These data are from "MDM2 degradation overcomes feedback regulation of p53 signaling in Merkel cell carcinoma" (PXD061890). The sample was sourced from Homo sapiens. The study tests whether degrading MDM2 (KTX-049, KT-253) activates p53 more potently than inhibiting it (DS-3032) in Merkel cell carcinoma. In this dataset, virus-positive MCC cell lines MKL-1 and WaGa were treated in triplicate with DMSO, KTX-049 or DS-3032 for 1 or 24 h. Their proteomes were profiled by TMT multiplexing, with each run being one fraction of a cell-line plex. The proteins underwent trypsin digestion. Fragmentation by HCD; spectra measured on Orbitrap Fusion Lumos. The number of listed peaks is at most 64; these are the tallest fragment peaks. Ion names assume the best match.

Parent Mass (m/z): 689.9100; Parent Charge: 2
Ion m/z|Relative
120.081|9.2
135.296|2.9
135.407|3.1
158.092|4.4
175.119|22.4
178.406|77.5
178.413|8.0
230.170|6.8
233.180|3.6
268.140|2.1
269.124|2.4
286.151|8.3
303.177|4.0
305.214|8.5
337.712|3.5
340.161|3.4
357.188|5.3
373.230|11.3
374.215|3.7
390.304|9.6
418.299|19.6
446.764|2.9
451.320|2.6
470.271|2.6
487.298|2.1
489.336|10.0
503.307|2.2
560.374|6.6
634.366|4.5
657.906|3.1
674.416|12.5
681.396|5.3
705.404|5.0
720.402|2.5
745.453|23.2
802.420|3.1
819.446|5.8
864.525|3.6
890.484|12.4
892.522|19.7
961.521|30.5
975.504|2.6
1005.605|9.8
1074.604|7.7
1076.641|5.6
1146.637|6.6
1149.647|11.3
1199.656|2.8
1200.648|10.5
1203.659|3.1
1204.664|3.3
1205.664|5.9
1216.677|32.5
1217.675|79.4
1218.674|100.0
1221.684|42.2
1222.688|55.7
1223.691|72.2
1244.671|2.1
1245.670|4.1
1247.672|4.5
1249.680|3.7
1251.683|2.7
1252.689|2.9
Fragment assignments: {"imm(F)": 120.08, "y1-NH3": 158.09, "y1": 175.12, "y2-NH3": 286.15, "y2": 303.18, "tag ion": 305.21, "y3-NH3": 357.19, "y3": 374.22, "a1": 390.30, "b1": 418.30, "y4-NH3": 470.27, "y4": 487.30, "b2": 489.34, "b3": 560.37, "y5": 634.37, "b4": 674.42, "prec-NH3^2": 681.40, "y6": 705.40, "b5": 745.45, "y7-NH3": 802.42, "y7": 819.45, "a6": 864.53, "y8": 890.48, "b6": 892.52, "y9": 961.52, "b7": 1005.61, "b8": 1076.64}
Leading candidate: (tmtpro)-LAANAFLAQR (high, 99%)
Mods: a TMTpro tag on the N-terminus; Theoretical neutral mass: 1377.8053 Da; Mass error: +0.1 ppm; Share of listed intensity explained: 30%; Bond coverage: 9 of 9; Protein's organism: Homo sapiens; Order taken from the database: none